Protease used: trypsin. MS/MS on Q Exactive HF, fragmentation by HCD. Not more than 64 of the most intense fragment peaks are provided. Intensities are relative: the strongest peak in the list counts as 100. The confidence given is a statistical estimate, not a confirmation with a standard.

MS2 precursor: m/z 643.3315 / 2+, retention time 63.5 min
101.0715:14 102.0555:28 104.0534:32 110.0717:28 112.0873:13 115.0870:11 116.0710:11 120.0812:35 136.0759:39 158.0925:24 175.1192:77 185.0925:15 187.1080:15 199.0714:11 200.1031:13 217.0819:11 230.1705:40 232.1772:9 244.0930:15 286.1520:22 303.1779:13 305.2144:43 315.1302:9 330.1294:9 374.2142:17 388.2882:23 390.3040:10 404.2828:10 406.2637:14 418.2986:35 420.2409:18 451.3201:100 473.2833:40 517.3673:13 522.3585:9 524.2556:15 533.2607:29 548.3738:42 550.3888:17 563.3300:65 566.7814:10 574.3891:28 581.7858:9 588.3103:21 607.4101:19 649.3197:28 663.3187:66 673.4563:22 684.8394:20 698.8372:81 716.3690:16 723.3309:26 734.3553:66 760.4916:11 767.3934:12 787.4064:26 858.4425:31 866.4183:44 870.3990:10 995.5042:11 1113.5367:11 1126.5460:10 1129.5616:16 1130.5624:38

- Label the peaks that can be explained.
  {"y1 +R": 175.1192, "y3 +GA": 303.1779, "y5 +FL": 563.3300, "y8 +MGD": 866.4183, "b1 +(+304.21)-D": 420.2409, "b4 +MGD": 723.3309, "b5 +F": 870.3990, "y1-NH3": 158.0925, "y3-NH3": 286.1520, "imm(M)": 104.0534, "imm(R-NH3)": 112.0873, "imm(F)": 120.0812, "whole tag": 305.2144}

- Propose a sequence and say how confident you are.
  (+304.21)-DMGDFLGAR
Conf.: firm, 98%

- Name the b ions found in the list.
  b1, b4 and b5.

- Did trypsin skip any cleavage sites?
  No missed sites.

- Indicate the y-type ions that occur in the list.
  y1, y3, y5 and y8.

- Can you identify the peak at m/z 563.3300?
  The peak at m/z 563.3300 is assigned to y5, which represents the last 5 residues (FLGAR), charge 1+.